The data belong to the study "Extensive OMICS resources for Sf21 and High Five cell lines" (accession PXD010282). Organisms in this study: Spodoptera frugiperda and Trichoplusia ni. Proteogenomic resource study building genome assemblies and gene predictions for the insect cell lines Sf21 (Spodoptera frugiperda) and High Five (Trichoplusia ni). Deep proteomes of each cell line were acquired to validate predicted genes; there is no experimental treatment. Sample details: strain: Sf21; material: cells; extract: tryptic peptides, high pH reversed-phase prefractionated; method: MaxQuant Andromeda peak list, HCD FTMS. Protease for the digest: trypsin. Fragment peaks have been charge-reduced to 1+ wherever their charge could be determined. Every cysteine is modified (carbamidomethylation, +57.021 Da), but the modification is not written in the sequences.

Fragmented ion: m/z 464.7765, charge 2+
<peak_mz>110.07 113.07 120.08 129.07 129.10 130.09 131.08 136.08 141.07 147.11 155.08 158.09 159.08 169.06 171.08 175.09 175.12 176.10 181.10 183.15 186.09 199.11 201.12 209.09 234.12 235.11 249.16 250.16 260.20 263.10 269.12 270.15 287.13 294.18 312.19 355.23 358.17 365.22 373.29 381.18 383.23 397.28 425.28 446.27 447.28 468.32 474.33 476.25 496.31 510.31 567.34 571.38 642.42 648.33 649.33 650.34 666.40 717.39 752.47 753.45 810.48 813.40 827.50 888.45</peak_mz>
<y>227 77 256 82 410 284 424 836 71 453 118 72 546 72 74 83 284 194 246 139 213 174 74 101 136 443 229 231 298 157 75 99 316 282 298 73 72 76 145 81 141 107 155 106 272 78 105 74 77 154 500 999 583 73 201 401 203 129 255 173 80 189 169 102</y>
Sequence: TGQAPTLLK
Probability: 0.99
Theoretical neutral mass: 927.5389 Da
Matched intensity: 45%
Observed mass: 927.538 Da
Cleavage: one end was not made by the enzyme
Stretches of unproven order: T6-L7
Assigned peaks: 129.10 = y(1)-H2O; 130.09 = y(1)-NH3; 131.08 = a(2); 141.07 = b(2)-H2O; 147.11 = y(1); 159.08 = b(2); 260.20 = y(2); 269.12 = b(3)-H2O; 270.15 = internal-APT; 287.13 = b(3); 294.18 = internal-PTL-H2O; 312.19 = internal-PTL; 358.17 = b(4); 383.23 = internal-APTL; 425.28 = internal-PTLL; 474.33 = y(4); 571.38 = y(5); 642.42 = y(6); 752.47 = y(7)-H2O; 753.45 = y(7)-NH3; 810.48 = y(8)-NH3; 827.50 = y(8)